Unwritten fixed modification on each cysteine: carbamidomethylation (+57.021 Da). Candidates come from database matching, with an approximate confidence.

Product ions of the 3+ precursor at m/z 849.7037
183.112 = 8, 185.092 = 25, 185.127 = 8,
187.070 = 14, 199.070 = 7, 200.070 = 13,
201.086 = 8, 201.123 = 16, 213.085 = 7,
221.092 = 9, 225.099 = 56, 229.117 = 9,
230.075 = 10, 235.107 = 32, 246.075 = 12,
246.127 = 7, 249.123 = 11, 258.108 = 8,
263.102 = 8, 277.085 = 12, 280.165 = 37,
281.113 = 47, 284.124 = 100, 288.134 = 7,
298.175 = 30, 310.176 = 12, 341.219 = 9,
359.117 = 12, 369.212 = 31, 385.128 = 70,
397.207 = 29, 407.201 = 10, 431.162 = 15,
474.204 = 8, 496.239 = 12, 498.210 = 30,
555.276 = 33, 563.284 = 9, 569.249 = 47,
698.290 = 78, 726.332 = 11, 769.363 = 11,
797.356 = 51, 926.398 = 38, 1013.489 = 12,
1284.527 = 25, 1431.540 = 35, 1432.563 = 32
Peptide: SHCIAEVENDEM(ox)PADLPSLAADF (prob. 85%)
Modified residues: oxidation on M12
Mass error: -1.9 ppm
Share of listed intensity explained: 81%
Taxon: Homo sapiens
Observed mass: 2546.089 Da
Peptide ends: one end was not made by the enzyme
Labelled peaks:
183.11	internal SL-H2O
185.09	internal PS
185.13	internal IA
187.07	internal AD
201.09	internal AE
201.12	internal SL
225.10	b2
229.12	internal EV
230.08	internal ND
258.11	internal AAD
263.10	y2-H2O
277.09	internal EM(ox)
280.17	internal LPS-H2O
281.11	y2
284.12	internal PAD
298.18	internal LPS
359.12	internal END
369.21	internal PSLA
385.13	b3
397.21	internal PADL
431.16	internal M(ox)PAD
474.20	internal CIAE
498.21	b4
555.28	internal PSLAAD
569.25	b5
698.29	b6
769.36	a7
797.36	b7
926.40	b8
1284.53	b11
1431.54	b12

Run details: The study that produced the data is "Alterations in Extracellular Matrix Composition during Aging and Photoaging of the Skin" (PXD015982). Species: Homo sapiens. Experimental condition: material: skin, forearm (sun-exposed); extract: cellular fraction (NaCl/CHAPS). The proteins were cleaved with trypsin. MS used: LTQ Orbitrap Velos.